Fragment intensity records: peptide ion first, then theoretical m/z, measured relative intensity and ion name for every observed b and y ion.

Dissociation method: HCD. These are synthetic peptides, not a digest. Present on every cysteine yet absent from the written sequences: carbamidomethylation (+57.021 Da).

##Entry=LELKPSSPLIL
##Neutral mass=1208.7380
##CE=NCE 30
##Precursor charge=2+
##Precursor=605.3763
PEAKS
(965.567 : 100) = b9
(426.745 : 47) = b8++
(245.186 : 28) = y2
(243.134 : 22) = b2
(755.430 : 15) = b7
(483.287 : 13) = b9++
(967.619 : 7) = y9
(1078.651 : 7) = b10
(132.102 : 5) = y1
(356.218 : 5) = b3
(726.440 : 4) = y7
(455.323 : 3) = y4
(484.313 : 3) = b4
(539.829 : 3) = b10++
(852.483 : 3) = b8
(854.535 : 3) = y8
(1096.661 : 2) = y10
(581.366 : 1) = b5
END

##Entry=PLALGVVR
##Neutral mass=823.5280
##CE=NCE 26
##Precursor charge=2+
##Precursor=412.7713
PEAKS
(614.398 : 100) = y6
(727.482 : 34) = y7
(211.144 : 30) = b2
(430.277 : 25) = y4
(543.361 : 24) = y5
(282.181 : 20) = b3
(395.265 : 4) = b4
(175.119 : 3) = y1
(373.256 : 1) = y3
END

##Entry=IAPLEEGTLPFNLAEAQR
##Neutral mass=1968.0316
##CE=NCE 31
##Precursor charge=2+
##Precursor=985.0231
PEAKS
(1045.542 : 100) = y9
(1316.696 : 22) = y12
(1158.627 : 16) = y10
(1445.738 : 14) = y13
(1574.781 : 9) = y14
(1259.674 : 8) = y11
(374.215 : 7) = y3
(574.294 : 7) = y5
(892.963 : 7) = y16++
(175.119 : 4) = y1
(282.181 : 4) = b3
(503.257 : 4) = y4
(801.421 : 4) = y7
(185.128 : 3) = b2
(687.378 : 3) = y6
(948.490 : 3) = y8
(303.178 : 2) = y2
(524.308 : 2) = b5
(653.350 : 2) = b6
(811.420 : 2) = b8
(1687.865 : 2) = y15
(1784.918 : 2) = y16
(723.373 : 1) = y13++
(924.504 : 1) = b9
END

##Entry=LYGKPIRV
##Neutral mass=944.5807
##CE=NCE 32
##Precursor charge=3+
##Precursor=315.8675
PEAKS
(484.324 : 100) = y4
(669.441 : 19) = y6
(387.271 : 7) = y3
(242.666 : 6) = y4++
(612.419 : 5) = y5
(274.187 : 4) = y2
(306.713 : 2) = y5++
(416.756 : 2) = y7++
(335.224 : 1) = y6++
END

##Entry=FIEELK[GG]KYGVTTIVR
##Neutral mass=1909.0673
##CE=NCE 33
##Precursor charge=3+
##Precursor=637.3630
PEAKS
(825.465 : 100) = y13++
(908.520 : 57) = y8
(745.457 : 56) = y7
(589.367 : 40) = y5
(1036.615 : 40) = y9
(639.880 : 35) = y10++
(261.160 : 34) = b2
(696.422 : 26) = y11++
(760.943 : 23) = y12++
(882.007 : 16) = y14++
(488.319 : 15) = y4
(688.435 : 12) = y6
(175.119 : 10) = y1
(390.202 : 7) = b3
(1278.753 : 7) = y10
(274.187 : 6) = y2
(387.271 : 5) = y3
(518.811 : 5) = y9++
(519.245 : 5) = b4
(632.329 : 4) = b5
END

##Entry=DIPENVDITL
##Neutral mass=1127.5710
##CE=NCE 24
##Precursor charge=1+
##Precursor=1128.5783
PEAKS
(900.467 : 100) = y8
(896.436 : 67) = b8
(668.325 : 59) = b6
(997.484 : 29) = b9
(783.352 : 24) = b7
(569.257 : 5) = b5
(674.372 : 4) = y6
END

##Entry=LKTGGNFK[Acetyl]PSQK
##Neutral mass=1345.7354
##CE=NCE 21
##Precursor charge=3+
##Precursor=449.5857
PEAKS
(459.256 : 100) = y4
(230.132 : 17) = y4++
(444.751 : 11) = b8++
(629.362 : 11) = y5
(718.388 : 11) = b7
(617.333 : 9) = y11++
(388.719 : 8) = y6++
(242.186 : 6) = b2
(553.285 : 6) = y10++
(571.320 : 6) = b6
(888.494 : 5) = b8
(147.113 : 3) = y1
(315.184 : 3) = y5++
(362.203 : 3) = y3
(275.171 : 2) = y2
(359.698 : 2) = b7++
(776.430 : 2) = y6
END

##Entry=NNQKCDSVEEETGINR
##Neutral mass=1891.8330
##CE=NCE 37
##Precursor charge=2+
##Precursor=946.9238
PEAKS
(947.443 : 100) = y8
(1408.601 : 90) = y12
(1133.543 : 64) = y10
(1248.570 : 58) = y11
(818.400 : 39) = y7
(560.315 : 27) = y5
(175.119 : 26) = y1
(689.358 : 26) = y6
(459.267 : 23) = y4
(485.247 : 22) = b4
(1046.511 : 20) = y9
END

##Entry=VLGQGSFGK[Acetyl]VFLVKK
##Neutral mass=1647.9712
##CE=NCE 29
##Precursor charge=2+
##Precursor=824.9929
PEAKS
(718.917 : 100) = y13++
(1251.746 : 68) = y11
(775.459 : 42) = y14++
(275.208 : 39) = y2
(213.160 : 37) = b2
(1436.826 : 37) = y13
(960.624 : 35) = y8
(1194.724 : 31) = y10
(147.113 : 26) = y1
(634.429 : 26) = y5
(1107.693 : 25) = y9
(374.276 : 20) = y3
(487.360 : 18) = y4
(733.497 : 15) = y6
(626.377 : 14) = y11++
(690.406 : 14) = y12++
(270.181 : 9) = b3
(398.240 : 9) = b4
(916.489 : 9) = b9
(1162.625 : 9) = b11
(1275.710 : 9) = b12
(1015.557 : 7) = b10
(455.261 : 4) = b5
(903.603 : 4) = y7
(1374.778 : 3) = b13
END

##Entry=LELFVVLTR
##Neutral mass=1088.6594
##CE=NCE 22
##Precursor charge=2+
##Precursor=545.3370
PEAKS
(243.134 : 100) = b2
(847.540 : 85) = y7
(734.456 : 59) = y6
(587.388 : 51) = y5
(488.319 : 39) = y4
(356.218 : 36) = b3
(424.274 : 17) = y7++
(389.251 : 16) = y3
(503.286 : 15) = b4
(602.355 : 12) = b5
(276.167 : 11) = y2
(976.583 : 8) = y8
(701.423 : 6) = b6
(175.119 : 3) = y1
(814.507 : 3) = b7
(488.795 : 2) = y8++
END

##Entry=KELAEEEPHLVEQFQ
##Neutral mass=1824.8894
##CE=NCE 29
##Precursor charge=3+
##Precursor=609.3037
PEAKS
(147.076 : 100) = y1
(766.883 : 96) = b13++
(702.854 : 71) = b12++
(532.256 : 40) = b9++
(588.798 : 40) = b10++
(638.333 : 37) = b11++
(294.145 : 35) = y2
(840.417 : 24) = b14++
(829.394 : 11) = b7
(371.229 : 6) = b3
(700.351 : 6) = b6
(442.266 : 5) = b4
(1063.505 : 5) = b9
(1176.589 : 5) = b10
(571.309 : 4) = b5
(1275.658 : 4) = b11
(258.145 : 3) = b2
(926.447 : 2) = b8
(1404.701 : 2) = b12
END

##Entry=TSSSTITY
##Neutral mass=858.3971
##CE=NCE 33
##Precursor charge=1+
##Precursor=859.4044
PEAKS
(283.129 : 100) = y2
(189.087 : 64) = b2
(276.119 : 61) = b3
(464.199 : 45) = b5
(363.151 : 24) = b4
(577.283 : 24) = b6
(678.330 : 21) = b7
(182.081 : 15) = y1
(396.213 : 9) = y3
END